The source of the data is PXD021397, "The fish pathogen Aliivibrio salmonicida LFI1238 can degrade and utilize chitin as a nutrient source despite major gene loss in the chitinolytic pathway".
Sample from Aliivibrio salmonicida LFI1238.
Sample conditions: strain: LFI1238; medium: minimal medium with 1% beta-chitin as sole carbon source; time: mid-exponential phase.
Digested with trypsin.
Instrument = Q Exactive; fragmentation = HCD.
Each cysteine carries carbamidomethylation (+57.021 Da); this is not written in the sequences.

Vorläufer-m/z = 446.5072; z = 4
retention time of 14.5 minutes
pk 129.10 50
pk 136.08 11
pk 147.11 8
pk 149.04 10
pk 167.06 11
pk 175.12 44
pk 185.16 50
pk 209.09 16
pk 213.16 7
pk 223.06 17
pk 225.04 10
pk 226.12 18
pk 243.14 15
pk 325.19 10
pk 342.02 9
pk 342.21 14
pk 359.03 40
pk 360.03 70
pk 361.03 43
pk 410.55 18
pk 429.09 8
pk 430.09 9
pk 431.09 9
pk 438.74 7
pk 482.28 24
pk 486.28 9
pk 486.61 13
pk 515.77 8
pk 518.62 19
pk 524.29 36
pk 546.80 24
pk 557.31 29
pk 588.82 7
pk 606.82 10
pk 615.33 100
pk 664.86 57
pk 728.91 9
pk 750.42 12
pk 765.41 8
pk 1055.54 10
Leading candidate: LVNKVHEGRPHILDR (99%)
Modifications: none
Molecular formula: C78H131N27O21
Precursor mass error: -0.9 ppm
Explained intensity: 54%
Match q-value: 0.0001
Protein: Carbamoyl phosphate synthase large chain (carB, B6END0)
Protein's organism: Aliivibrio salmonicida
Precursor neutral mass: 1782.000 Da
Order taken from the database: G8-R9, P10-D14
Peak assignments: y1 at 175.12; y6 at 750.42; y8++ at 482.28; y9++ at 546.80; y10++ at 615.33; y10+++ at 410.55; y11++ at 664.86; y12++ at 728.91; y12+++ at 486.28; y13+++ at 524.29; y14+++ at 557.31; b2 at 213.16; y10-NH3++ at 606.82; a2 at 185.16; internal-NK at 243.14; internal-VNK at 342.21; y12+++ 13C at 486.61